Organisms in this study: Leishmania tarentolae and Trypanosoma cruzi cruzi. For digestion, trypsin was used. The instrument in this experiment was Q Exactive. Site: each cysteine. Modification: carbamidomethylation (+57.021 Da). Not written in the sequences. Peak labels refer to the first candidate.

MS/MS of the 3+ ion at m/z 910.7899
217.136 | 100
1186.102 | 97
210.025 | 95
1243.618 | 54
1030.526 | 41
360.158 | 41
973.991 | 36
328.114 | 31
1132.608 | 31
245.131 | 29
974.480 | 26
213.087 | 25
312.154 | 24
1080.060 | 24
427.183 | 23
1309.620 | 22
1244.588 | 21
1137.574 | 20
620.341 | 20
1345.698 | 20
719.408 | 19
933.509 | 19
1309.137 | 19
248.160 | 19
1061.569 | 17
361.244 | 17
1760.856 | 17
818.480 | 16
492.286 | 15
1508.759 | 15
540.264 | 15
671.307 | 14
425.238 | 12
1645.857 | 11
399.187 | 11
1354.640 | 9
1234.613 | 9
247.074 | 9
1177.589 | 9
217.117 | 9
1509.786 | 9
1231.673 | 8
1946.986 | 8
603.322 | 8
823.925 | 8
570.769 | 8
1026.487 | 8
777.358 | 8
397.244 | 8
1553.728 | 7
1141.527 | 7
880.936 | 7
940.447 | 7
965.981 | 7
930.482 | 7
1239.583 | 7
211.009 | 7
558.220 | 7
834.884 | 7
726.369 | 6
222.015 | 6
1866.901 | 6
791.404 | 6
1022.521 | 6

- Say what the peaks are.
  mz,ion
248.16,y_2 +TK
361.24,y_3 +L
492.29,y_4 +M
620.34,y_5 +Q
719.41,y_6 +V
818.48,y_7 +V
933.51,y_8 +D
1061.57,y_9 +Q
1132.61,y_10 +A
1231.67,y_11 +V
1345.70,y_12 +N
1508.76,y_13 +Y
1645.86,y_14 +H
1760.86,y_15 +D
880.94,y_15^2+
930.48,y_16^2+ +V
1946.99,y_17 +S
973.99,y_17^2+
1030.53,y_18^2+ +I
1080.06,y_19^2+ +V
1137.57,y_20^2+ +D
1186.10,y_21^2+ +P
1243.62,y_22^2+ +D
1309.14,y_23^2+ +M
245.13,b_2 +IM
360.16,b_3 +D
671.31,b_6 +PDV
603.32,y_5-NH3
1177.59,y_21-NH3^2+
1234.61,y_22-H2O^2+
217.14,a_2
213.09,internal DP
247.07,internal MD
312.15,internal PDV
328.11,internal DPD
425.24,internal PDVI
427.18,internal DPDV

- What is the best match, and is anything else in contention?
  IMDPDVISVDHYNVAQDVVQMLTK, probability 0.99

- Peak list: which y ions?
  y2, y3, y4, y5, y6, y7, y8, y9, y10, y11, y12, y13, y14, y15, y16, y17, y18, y19, y20, y21, y22 and y23.